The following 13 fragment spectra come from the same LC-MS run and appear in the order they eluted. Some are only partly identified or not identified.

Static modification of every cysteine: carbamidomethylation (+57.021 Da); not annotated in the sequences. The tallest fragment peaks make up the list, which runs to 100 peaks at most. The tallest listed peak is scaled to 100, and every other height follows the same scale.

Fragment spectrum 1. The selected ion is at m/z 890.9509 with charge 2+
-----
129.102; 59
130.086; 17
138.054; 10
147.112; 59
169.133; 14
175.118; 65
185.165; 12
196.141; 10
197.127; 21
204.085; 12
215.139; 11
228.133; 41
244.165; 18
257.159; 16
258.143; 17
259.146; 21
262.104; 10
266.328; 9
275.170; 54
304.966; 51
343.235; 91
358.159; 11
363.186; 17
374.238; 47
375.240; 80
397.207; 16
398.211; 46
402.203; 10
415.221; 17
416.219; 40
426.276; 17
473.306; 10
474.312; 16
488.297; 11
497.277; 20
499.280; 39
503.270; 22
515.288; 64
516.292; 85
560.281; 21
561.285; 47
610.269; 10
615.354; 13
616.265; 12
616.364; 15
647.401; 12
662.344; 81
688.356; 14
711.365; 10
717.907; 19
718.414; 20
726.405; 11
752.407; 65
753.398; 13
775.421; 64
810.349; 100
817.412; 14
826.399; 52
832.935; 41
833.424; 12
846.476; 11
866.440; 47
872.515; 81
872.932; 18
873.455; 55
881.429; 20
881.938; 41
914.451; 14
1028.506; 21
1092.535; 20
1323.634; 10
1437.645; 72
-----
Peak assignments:
* 147.112 = y1 +K
* 343.235 = y3 +PV
* 688.356 = y7
* 817.412 = y8 +E
* 914.451 = y9 +P
* 1028.506 = y10 +N
* 426.276 = b4
* 752.407 = b7 +PND
* 866.440 = b8 +N
* 1092.535 = b10 +PE
* 1323.634 = b13 +SGS
* 1437.645 = b14 +N
* 129.102 = y1-H2O
* 130.086 = y1-NH3
* 185.165 = a2
* 881.429 = precursor-H2O^2
* 881.938 = precursor-NH3^2
Sequence: VLGRPNDNPESGSNPVK with an M+1 precursor
How sure: almost certain, 99%

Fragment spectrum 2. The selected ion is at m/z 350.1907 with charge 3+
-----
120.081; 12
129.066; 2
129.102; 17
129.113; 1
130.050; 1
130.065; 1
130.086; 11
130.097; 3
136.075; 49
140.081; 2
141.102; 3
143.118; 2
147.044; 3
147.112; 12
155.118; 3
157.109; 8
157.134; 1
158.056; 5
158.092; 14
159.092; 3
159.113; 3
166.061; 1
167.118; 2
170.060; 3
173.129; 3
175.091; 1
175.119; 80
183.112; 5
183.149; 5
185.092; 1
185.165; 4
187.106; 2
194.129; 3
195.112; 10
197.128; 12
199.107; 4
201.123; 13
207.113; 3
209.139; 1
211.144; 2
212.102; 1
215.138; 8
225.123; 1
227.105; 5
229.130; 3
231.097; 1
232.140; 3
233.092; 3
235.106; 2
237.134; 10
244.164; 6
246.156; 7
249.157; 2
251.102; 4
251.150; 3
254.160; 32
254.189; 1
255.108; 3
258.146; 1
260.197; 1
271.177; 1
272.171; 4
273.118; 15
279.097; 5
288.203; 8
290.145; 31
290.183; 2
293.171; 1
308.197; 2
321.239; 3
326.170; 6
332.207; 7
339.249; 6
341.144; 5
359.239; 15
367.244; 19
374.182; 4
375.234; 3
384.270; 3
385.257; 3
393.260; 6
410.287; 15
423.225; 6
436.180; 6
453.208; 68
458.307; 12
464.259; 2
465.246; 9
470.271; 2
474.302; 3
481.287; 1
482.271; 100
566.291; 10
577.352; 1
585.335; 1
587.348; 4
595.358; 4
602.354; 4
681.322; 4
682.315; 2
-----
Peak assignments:
* 175.119 = y1 +R
* 290.145 = y2 +D
* 453.208 = y3 +Y
* 227.105 = y3^2
* 566.291 = y4 +I
* 681.322 = y5 +D
* 254.160 = b2 +RP
* 367.244 = b3 +L
* 482.271 = b4 +D
* 595.358 = b5 +I
* 157.109 = y1-H2O
* 158.092 = y1-NH3
* 273.118 = y2-NH3
* 436.180 = y3-NH3
* 237.134 = b2-NH3
* 464.259 = b4-H2O
* 465.246 = b4-NH3
* 129.113 = a1
* 339.249 = a3
* 183.149 = int(PL-CO)
* 211.144 = int(PL)
* 251.102 = int(YD-CO)
* 279.097 = int(YD)
* 326.170 = int(PLD)
* 136.075 = imm(Y)
Sequence: RPLDIYDR with an M+1 precursor
How sure: almost certain, 99%

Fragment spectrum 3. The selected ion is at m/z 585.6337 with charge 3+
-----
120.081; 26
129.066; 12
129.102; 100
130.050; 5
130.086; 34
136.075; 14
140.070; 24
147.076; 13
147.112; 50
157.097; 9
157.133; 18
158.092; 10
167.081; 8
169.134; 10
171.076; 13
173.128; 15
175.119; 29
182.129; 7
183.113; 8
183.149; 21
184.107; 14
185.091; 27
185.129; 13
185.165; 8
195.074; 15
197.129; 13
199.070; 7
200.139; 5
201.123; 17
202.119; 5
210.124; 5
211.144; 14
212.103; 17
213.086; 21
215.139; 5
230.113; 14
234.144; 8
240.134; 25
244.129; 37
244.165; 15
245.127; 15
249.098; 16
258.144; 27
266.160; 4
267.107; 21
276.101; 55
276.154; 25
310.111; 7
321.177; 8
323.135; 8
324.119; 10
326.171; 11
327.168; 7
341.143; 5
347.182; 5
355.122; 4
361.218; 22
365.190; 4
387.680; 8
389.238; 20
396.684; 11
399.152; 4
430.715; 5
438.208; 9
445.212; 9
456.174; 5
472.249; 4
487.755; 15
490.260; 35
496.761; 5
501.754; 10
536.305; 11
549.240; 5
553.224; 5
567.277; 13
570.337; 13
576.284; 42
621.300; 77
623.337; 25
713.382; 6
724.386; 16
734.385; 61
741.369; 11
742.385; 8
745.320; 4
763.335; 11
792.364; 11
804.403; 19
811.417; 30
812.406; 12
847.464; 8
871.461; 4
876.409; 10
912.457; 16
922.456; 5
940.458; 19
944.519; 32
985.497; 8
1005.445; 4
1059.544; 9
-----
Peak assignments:
* 175.119 = y1 +R
* 361.218 = y3 +VS
* 490.260 = y4 +E
* 621.300 = y5 +M
* 734.385 = y6 +L
* 847.464 = y7 +L
* 944.519 = y8 +P
* 1059.544 = y9 +D
* 258.144 = b2 +EK
* 158.092 = y1-NH3
* 245.127 = y2-NH3
* 472.249 = y4-H2O
* 240.134 = b2-H2O
* 549.240 = b5-H2O
* 792.364 = b7-H2O
* 396.684 = b7-H2O^2
* 445.212 = b8-H2O^2
* 501.754 = b9-H2O^2
* 310.111 = int(DGH)
* 326.171 = int(DPL)
* 438.208 = int(KDGH)
Sequence: EKDGHKDPLLMEVSR with an M+1 precursor
How sure: almost certain, 99%

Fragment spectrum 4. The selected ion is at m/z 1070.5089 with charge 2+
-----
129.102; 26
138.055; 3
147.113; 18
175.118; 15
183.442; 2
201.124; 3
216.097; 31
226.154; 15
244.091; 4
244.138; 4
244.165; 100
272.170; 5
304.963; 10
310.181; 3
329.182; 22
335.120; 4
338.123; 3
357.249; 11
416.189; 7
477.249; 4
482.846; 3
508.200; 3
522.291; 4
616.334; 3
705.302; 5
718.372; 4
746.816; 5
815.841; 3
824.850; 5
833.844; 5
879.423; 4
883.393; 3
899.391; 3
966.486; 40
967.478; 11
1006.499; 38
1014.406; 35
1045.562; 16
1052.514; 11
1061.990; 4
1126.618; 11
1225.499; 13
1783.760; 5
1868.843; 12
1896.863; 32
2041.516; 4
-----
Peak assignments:
* 147.113 = y1 +K
* 244.165 = y2 +P
* 357.249 = y3 +I
* 1126.618 = y12
* 416.189 = b4
* 899.391 = b8
* 1014.406 = b9 +D
* 1225.499 = b12 +GPG
* 705.302 = b14^2 +PS
* 1783.760 = b18
* 1896.863 = b19 +I
* 129.102 = y1-H2O
* 226.154 = y2-H2O
* 746.816 = b15-H2O^2
* 833.844 = b17-H2O^2
* 883.393 = b18-H2O^2
* 1061.990 = precursor-NH3^2
Sequence: N(deam)SGRPQEEDGPGPSTSSVIPK
How sure: highly likely, 85%

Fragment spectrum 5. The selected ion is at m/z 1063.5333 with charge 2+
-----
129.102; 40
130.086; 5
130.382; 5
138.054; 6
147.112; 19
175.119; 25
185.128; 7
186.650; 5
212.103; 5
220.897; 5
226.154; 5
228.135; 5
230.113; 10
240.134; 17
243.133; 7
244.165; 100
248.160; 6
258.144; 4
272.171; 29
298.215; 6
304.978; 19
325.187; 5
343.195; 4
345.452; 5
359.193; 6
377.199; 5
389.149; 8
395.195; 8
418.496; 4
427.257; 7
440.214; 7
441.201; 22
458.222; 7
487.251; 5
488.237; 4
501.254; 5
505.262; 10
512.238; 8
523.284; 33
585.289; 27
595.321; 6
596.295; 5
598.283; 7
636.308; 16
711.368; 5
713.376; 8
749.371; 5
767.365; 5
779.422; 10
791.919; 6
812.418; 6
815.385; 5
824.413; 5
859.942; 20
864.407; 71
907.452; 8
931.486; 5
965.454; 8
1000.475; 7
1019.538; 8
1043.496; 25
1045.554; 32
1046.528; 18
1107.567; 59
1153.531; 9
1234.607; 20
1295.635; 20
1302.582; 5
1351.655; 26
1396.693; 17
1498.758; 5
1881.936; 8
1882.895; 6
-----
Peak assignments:
* 147.112 = y1 +K
* 244.165 = y2 +P
* 359.193 = y3 +D
* 488.237 = y4 +E
* 585.289 = y5 +P
* 713.376 = y6 +K
* 1107.567 = y10
* 1295.635 = y12 +ST
* 1396.693 = y13 +T
* 230.113 = b2 +QT
* 343.195 = b3 +L
* 458.222 = b4 +D
* 1881.936 = b18
* 129.102 = y1-H2O
* 130.086 = y1-NH3
* 226.154 = y2-H2O
* 824.413 = y7-H2O
* 596.295 = y11-NH3^2
* 212.103 = b2-H2O
* 325.187 = b3-H2O
* 440.214 = b4-H2O
* 441.201 = b4-NH3
* 512.238 = b5-NH3
* 598.283 = b6-H2O
* 711.368 = b7-H2O
* 812.418 = b8-H2O
* 395.195 = int(PPAE)
* 523.284 = int(PPAEK)
Sequence: QTLDASLTSTPPAEKPEDPK with an M+1 precursor
How sure: almost certain, 99%

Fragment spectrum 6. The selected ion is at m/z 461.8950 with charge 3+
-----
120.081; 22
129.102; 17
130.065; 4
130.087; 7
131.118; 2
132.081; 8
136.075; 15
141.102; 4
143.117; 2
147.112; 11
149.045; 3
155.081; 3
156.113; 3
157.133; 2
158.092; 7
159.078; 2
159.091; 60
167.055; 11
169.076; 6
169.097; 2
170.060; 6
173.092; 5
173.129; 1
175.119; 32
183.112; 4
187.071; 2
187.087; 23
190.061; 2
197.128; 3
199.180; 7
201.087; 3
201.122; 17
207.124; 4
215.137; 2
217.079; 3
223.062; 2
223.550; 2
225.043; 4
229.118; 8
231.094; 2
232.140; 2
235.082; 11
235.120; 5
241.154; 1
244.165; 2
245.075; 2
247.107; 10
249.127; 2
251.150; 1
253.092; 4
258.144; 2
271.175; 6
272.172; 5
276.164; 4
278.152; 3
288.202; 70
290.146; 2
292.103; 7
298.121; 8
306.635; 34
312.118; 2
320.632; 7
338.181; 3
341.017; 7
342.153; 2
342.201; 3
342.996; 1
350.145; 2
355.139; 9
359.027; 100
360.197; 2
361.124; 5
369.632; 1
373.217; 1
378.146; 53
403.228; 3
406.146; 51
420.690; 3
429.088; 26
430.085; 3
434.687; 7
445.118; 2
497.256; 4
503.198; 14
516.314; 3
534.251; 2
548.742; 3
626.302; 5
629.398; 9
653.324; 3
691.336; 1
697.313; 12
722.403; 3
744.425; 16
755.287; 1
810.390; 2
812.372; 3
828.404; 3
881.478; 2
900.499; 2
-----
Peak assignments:
* 175.119 = y1 +R
* 288.202 = y2 +I
* 403.228 = y3 +D
* 516.314 = y4 +L
* 629.398 = y5 +L
* 744.425 = y6 +D
* 881.478 = y7 +H
* 235.082 = b2 +HN(-nh3)
* 292.103 = b3 +G
* 406.146 = b4 +N
* 503.198 = b5 +P
* 320.632 = b6^2 +H
* 755.287 = b7 +D
* 378.146 = b7^2
* 434.687 = b8^2 +L
* 548.742 = b10^2 +LD
* 158.092 = y1-NH3
* 271.175 = y2-NH3
* 312.118 = b6-NH3^2
* 369.632 = b7-NH3^2
* 342.201 = int(DLL)
* 350.145 = int(PHD)
* 691.336 = int(PHDLLD)
Sequence: HN(-nh3)GNPHDLLDIR
How sure: more likely than not, 65%
Other candidates: HNGN(-nh3)PHDLLDIR - less likely, 5%

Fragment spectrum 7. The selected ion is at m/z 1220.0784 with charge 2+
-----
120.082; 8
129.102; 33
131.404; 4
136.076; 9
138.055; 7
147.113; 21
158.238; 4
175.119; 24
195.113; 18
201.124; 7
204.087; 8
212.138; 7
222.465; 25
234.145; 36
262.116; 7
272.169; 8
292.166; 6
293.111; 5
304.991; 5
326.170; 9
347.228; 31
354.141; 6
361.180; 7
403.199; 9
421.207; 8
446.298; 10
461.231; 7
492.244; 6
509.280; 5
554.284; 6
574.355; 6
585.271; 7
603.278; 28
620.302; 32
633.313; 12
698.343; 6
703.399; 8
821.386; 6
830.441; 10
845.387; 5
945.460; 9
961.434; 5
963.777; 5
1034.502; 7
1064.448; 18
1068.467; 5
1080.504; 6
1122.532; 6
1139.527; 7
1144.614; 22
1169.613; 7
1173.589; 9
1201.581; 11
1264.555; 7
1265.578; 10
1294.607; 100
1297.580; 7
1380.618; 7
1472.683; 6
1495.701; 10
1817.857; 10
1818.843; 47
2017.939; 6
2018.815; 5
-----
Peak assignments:
* 147.113 = y1 +K
* 234.145 = y2 +S
* 347.228 = y3 +I
* 446.298 = y4 +V
* 574.355 = y6 +GA
* 703.399 = y7 +E
* 1034.502 = y10 +SQ(deam)D
* 1265.578 = y12 +AC
* 1818.843 = y17
* 2017.939 = y19 +AQ
* 292.166 = b2 +KY
* 421.207 = b3 +E
* 492.244 = b4 +A
* 620.302 = b5 +Q
* 830.441 = b7 +PL
* 945.460 = b8 +D
* 1173.589 = b10 +LD
* 129.102 = y1-H2O
* 403.199 = b3-H2O
* 603.278 = b5-NH3
* 326.170 = int(PLD)
* 554.284 = int(PLDLD)
* 136.076 = imm(Y)
Sequence: KYEAQPLDLDACSQ(deam)DEGAVISK with an M+1 precursor
How sure: more likely than not, 80%
Other candidates: KYEAQPLDLDACSQDEGAVISK with an M+2 precursor - less likely, 10%

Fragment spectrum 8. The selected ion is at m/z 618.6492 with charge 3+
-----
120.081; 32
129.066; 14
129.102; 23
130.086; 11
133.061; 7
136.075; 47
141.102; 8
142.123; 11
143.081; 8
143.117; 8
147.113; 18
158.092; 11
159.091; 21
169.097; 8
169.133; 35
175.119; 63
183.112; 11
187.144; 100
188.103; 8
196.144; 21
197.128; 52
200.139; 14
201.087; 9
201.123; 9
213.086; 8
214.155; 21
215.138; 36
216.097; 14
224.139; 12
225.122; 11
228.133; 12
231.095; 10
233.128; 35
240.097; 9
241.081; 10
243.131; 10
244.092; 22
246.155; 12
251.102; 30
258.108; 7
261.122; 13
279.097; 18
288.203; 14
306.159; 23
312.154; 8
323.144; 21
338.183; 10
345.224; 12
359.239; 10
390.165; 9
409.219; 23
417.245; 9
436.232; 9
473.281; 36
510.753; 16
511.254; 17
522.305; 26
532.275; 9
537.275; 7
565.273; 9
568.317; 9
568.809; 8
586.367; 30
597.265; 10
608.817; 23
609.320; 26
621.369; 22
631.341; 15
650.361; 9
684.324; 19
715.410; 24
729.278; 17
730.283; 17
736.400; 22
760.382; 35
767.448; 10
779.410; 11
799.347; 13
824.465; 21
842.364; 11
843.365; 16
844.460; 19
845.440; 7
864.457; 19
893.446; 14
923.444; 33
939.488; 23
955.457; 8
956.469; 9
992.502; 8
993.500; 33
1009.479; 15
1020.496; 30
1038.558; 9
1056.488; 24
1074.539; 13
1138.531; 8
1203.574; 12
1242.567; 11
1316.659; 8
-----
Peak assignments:
* 175.119 = y1 +R
* 246.155 = y2 +A
* 359.239 = y3 +L
* 473.281 = y4 +N
* 586.367 = y5 +L
* 715.410 = y6 +E
* 844.460 = y7 +E
* 1074.539 = y9 +TE
* 1203.574 = y10 +E
* 1316.659 = y11 +L
* 215.138 = b2 +TL
* 537.275 = b5 +ANH
* 650.361 = b6 +L
* 779.410 = b7 +E
* 1009.479 = b9 +TE
* 1138.531 = b10 +E
* 158.092 = y1-NH3
* 956.469 = y8-NH3
* 197.128 = b2-H2O
* 187.144 = a2
* 323.144 = int(ANH)
* 436.232 = int(LANH)
Sequence: TLANHLETEEELNLAR with an M+1 precursor
How sure: almost certain, 99%

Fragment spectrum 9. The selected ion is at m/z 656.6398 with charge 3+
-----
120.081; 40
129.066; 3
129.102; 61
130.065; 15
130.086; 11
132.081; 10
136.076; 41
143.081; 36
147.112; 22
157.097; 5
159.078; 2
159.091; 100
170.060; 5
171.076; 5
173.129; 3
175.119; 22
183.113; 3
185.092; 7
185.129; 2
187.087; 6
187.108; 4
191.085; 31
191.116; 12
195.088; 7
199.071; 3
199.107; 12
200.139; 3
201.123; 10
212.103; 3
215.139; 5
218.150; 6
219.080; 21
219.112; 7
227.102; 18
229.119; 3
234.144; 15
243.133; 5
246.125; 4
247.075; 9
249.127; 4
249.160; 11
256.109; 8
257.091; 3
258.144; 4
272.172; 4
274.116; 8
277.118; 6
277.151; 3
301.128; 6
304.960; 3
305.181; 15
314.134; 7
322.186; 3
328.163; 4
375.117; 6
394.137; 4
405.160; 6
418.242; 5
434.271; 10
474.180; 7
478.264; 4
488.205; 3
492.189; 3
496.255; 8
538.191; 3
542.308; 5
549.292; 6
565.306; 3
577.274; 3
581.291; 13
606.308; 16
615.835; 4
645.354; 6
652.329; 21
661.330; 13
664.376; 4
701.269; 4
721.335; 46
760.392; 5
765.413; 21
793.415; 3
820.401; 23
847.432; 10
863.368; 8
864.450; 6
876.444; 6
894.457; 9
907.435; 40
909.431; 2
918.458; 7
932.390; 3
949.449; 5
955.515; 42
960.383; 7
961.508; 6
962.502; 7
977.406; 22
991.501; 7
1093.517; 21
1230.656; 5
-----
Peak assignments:
* 147.112 = y1 +K
* 218.150 = y2 +A
* 305.181 = y3 +S
* 581.291 = y5 +FE
* 652.329 = y6 +A
* 765.413 = y7 +L
* 894.457 = y8 +E
* 991.501 = y9 +P
* 496.255 = y9^2
* 277.151 = b2 +YL
* 577.274 = b4 +YH
* 863.368 = b7 +GN(deam)N
* 977.406 = b8 +N
* 129.102 = y1-H2O
* 130.086 = y1-NH3
* 200.139 = y2-H2O
* 201.123 = y2-NH3
* 876.444 = y8-H2O
* 960.383 = b8-NH3
* 249.160 = a2
* 120.081 = imm(F)
* 136.076 = imm(Y)
Sequence: YLYHGN(deam)NNPELAFESAK
How sure: about even, 50%
Other candidates: YLYHGNN(deam)NPELAFESAK - about even, 45%

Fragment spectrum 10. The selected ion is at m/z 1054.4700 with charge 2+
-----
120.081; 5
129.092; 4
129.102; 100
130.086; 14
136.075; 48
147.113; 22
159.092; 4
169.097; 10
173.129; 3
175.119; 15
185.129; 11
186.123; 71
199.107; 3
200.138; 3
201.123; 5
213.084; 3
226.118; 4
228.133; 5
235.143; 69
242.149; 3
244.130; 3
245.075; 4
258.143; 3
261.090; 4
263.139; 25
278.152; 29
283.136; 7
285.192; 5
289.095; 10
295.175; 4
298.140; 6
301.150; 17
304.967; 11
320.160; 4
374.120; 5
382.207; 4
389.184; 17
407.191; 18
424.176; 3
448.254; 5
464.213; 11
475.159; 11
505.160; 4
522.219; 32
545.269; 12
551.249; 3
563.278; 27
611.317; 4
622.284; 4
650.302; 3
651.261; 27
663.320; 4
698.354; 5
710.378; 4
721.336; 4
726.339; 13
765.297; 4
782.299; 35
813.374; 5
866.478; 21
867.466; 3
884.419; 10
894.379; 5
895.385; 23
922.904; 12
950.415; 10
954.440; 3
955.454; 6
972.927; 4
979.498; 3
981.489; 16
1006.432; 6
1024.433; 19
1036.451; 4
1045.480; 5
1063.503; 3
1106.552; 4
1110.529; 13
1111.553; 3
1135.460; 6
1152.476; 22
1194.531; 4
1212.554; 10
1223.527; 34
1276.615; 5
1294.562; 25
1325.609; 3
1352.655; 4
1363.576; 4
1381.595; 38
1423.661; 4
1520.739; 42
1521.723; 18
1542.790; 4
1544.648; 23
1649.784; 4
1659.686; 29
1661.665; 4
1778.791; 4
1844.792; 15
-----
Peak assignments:
* 147.113 = y1 +K
* 278.152 = y2 +M
* 407.191 = y3 +E
* 522.219 = y4 +D
* 651.261 = y5 +E
* 782.299 = y6 +M
* 895.385 = y7 +L
* 1024.433 = y8 +E
* 1152.476 = y9 +Q
* 1223.527 = y10 +A
* 1294.562 = y11 +A
* 1381.595 = y12 +S
* 1544.648 = y13 +Y
* 1659.686 = y14 +D
* 894.379 = y15^2 +K
* 1844.792 = y16 +G
* 922.904 = y16^2
* 263.139 = b2 +YV
* 320.160 = b3 +G
* 448.254 = b4 +K
* 563.278 = b5 +D
* 726.339 = b6 +Y
* 813.374 = b7 +S
* 884.419 = b8 +A
* 955.454 = b9 +A
* 1212.554 = b11 +QE
* 663.320 = b12^2 +L
* 129.102 = y1-H2O
* 130.086 = y1-NH3
* 389.184 = y3-H2O
* 1006.432 = y8-H2O
* 1135.460 = y9-NH3
* 1363.576 = y12-H2O
* 545.269 = b5-H2O
* 1194.531 = b11-H2O
* 235.143 = a2
* 186.123 = int(GK)
* 244.130 = int(KD)
* 245.075 = int(ED)
* 261.090 = int(ME)
* 285.192 = int(VGK)
* 301.150 = int(GKD)
* 374.120 = int(EDE)
* 464.213 = int(GKDY)
* 505.160 = int(MEDE)
* 136.075 = imm(Y)
Sequence: YVGKDYSAAQELMEDEMK with an M+1 precursor
How sure: almost certain, 99%

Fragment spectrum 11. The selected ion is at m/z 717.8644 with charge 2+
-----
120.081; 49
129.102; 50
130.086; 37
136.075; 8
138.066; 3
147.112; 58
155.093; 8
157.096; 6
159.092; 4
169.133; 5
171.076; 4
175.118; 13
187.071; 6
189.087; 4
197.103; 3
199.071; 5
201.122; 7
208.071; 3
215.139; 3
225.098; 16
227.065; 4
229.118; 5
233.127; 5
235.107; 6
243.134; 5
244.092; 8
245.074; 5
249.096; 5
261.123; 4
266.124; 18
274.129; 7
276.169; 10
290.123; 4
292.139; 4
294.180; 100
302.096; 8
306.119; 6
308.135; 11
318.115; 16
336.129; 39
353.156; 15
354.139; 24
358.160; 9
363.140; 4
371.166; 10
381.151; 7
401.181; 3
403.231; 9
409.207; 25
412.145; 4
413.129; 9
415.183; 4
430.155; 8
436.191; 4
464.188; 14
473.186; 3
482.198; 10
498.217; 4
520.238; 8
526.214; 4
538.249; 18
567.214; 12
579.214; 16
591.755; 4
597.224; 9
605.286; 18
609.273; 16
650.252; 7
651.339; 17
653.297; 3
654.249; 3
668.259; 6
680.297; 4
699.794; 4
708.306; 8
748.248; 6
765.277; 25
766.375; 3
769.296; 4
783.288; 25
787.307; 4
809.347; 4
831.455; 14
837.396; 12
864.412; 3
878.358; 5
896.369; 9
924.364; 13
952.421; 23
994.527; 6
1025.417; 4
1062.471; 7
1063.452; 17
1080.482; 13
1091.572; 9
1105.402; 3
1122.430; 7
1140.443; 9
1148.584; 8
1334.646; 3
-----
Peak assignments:
* 175.118 = y1 +R
* 403.231 = y3 +LD
* 605.286 = y5 +SD
* 831.455 = y7 +LI
* 994.527 = y8 +Y
* 1091.572 = y9 +P
* 1148.584 = y10 +G
* 1334.646 = y12 +GE
* 157.096 = b2 +VG
* 129.102 = a2
* 136.075 = imm(Y)
Sequence: VGEGPYLISDLDR with an M+1 precursor
How sure: highly likely, 90%

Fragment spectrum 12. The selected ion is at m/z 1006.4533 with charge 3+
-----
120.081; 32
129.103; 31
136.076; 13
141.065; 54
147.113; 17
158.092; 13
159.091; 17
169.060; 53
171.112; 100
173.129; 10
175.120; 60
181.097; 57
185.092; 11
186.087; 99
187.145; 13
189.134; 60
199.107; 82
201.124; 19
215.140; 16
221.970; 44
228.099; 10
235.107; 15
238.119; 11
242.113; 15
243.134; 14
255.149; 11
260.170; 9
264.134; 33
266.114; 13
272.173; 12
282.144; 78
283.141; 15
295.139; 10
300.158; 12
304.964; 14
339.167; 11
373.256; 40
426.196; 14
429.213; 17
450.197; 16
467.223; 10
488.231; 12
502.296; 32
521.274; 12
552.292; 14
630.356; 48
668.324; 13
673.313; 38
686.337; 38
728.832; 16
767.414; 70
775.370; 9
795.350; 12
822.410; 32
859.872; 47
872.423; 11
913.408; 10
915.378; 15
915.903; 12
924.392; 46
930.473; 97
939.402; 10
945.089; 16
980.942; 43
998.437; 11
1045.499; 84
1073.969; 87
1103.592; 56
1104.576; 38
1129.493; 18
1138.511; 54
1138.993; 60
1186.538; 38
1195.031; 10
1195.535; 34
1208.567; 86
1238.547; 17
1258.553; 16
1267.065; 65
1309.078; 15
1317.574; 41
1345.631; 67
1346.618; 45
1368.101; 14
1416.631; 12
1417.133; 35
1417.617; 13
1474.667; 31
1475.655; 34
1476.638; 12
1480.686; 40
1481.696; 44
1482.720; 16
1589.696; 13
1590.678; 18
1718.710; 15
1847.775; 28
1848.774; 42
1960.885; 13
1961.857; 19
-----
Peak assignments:
* 189.134 = y1 +R(me)
* 260.170 = y2 +A
* 373.256 = y3 +I
* 502.296 = y4 +E
* 630.356 = y5 +Q
* 767.414 = y6 +H
* 930.473 = y7 +Y
* 1045.499 = y8 +D
* 1208.567 = y9 +Y
* 1345.631 = y10 +H
* 673.313 = y10^2
* 1474.667 = y11 +E
* 1589.696 = y12 +D
* 795.350 = y12^2
* 1718.710 = y13 +E
* 859.872 = y13^2
* 1847.775 = y14 +E
* 924.392 = y14^2
* 1960.885 = y15 +L
* 980.942 = y15^2
* 1073.969 = y16^2 +W
* 1138.511 = y17^2 +E
* 1195.031 = y18^2 +L
* 1238.547 = y19^2 +S
* 1267.065 = y20^2 +G
* 1317.574 = y21^2 +T
* 1368.101 = y22^2 +T
* 1416.631 = y23^2 +P
* 186.087 = b2 +AN
* 283.141 = b3 +P
* 1258.553 = b21^2
* 728.832 = y11-H2O^2
* 915.378 = y14-H2O^2
* 1129.493 = y17-H2O^2
* 1186.538 = y18-NH3^2
* 1309.078 = y21-NH3^2
* 169.060 = b2-NH3
* 266.114 = b3-NH3
* 467.223 = b5-H2O
* 158.092 = a2
* 255.149 = a3
* 171.112 = int(PT-CO)
* 173.129 = int(SL-CO)
* 181.097 = int(PT-H2O)
* 199.107 = int(PT)
* 201.124 = int(SL)
* 215.140 = int(LE-CO)
* 243.134 = int(LE)
* 429.213 = int(LEW)
* 136.076 = imm(Y)
* 159.091 = imm(W)
* 1417.133 = y23^2 isotope
* 1848.774 = y14 isotope
Sequence: ANPTTGSLEWLEEDEHYDYHQEIAR(me)
How sure: highly likely, 85%

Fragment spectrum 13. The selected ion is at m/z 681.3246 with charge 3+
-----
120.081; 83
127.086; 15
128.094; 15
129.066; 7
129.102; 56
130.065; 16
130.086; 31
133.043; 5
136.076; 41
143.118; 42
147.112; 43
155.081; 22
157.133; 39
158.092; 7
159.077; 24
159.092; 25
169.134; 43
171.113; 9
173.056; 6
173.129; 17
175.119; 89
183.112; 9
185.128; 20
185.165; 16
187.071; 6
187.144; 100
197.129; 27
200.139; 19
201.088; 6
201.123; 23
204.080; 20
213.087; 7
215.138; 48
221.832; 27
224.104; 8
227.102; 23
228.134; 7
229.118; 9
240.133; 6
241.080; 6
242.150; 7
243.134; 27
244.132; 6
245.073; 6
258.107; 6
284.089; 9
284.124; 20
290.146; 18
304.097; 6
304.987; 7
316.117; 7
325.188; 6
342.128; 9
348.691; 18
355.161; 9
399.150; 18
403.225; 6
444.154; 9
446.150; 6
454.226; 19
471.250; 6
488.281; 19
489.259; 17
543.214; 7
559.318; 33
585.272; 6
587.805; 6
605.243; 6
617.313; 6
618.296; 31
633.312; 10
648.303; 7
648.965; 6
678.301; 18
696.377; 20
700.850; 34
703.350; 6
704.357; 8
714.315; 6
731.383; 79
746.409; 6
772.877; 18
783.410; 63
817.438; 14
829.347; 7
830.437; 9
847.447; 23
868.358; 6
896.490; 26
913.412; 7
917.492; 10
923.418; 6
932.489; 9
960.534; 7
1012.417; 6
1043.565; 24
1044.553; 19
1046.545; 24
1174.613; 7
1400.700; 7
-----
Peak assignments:
* 175.119 = y1 +R
* 488.281 = y4 +LAE
* 559.318 = y5 +A
* 696.377 = y6 +H
* 348.691 = y6^2
* 783.410 = y7 +S
* 896.490 = y8 +L
* 1043.565 = y9 +F
* 1174.613 = y10 +M
* 587.805 = y10^2
* 1400.700 = y12 +PE
* 700.850 = y12^2
* 772.877 = y14^2 +GS
* 923.418 = y17^2 +GEN(deam)
* 648.303 = y18^3 +P
* 197.129 = b2 +VP
* 868.358 = b9
* 158.092 = y1-NH3
* 471.250 = y4-NH3
* 169.134 = a2
* 284.124 = int(PGE)
* 399.150 = int(PGEN(deam))
* 618.296 = int(PEMFL)
* 120.081 = imm(F)
Sequence: VPGEN(deam)GSPEMFLSHALAER
How sure: highly likely, 90%

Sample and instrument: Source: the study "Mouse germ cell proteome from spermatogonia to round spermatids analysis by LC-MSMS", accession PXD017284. Taxonomy: Mus musculus. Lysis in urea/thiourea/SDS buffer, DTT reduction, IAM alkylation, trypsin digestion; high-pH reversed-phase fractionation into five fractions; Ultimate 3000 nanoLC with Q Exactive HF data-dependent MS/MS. Sample details: material: male germ cells; time: round spermatids; fraction: fraction 1. Proteolysis: trypsin. Instrument: Q Exactive HF (fragmentation by HCD).